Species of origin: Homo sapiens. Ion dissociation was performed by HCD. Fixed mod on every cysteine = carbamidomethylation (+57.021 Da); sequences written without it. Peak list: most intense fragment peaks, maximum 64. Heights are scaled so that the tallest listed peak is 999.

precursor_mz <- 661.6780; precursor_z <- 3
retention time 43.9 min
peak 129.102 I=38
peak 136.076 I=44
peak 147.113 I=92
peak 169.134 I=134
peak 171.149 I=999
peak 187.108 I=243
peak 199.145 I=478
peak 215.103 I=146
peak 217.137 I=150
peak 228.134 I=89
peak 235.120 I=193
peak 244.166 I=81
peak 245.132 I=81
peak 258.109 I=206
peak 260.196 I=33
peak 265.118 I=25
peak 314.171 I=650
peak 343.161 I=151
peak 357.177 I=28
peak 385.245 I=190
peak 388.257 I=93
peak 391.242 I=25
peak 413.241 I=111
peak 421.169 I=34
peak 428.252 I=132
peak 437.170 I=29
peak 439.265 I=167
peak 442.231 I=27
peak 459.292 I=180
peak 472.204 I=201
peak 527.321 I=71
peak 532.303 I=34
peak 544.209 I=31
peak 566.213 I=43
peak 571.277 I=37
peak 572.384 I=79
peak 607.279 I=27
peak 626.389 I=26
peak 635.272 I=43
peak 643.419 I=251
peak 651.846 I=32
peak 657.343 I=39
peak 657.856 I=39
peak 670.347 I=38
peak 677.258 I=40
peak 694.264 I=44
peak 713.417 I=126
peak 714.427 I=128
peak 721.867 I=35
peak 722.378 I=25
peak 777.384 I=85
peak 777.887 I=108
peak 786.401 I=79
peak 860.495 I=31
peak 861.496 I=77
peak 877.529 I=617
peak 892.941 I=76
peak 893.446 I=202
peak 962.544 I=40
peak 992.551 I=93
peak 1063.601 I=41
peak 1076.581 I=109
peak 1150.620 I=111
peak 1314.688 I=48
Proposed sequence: VVDVQEYSADPHAIAGALK
Certainty: 99%
Modified residues: none; Calculated monoisotopic mass: 1982.0109 Da; Protein match: Rho GTPase-activating protein 44 (ARHGAP44, Q17R89); Protein positions: 310-328; Organism: Homo sapiens; Neutral mass: 1982.012 Da
Annotation:
- a_2, 171.149
- b_3, 314.171
- y_9, 877.529
- b_2, 199.145
- y_7, 643.419
- int. VD-CO, 187.108
- int. QE, 258.109
- int. DVQE, 472.204
- int. PH, 235.120
- a_4, 385.245
- y_5, 459.292
- y_9²⁺, 439.265
- int. DVQ, 343.161
- int. VD, 215.103
- y_12, 1150.620
- b_4, 413.241
- y_15-NH3²⁺ iso1, 777.887
- y_10, 992.551
- y_4, 388.257
- y_1, 147.113
- int. VQ, 228.134
- y_15-NH3²⁺, 777.384
- y_6, 572.384
- y_17²⁺, 892.941
- imm(Y), 136.076
- y_11, 1063.601
- y_13²⁺, 657.343
- y_1-H2O, 129.102
- b_6, 670.347
- y_14²⁺, 721.867
- y_11²⁺, 532.303
- int. QEY, 421.169
- y_2, 260.196
- y_9-NH3, 860.495
- int. VQE, 357.177
- int. VDVQ, 442.231
- y_7-NH3, 626.389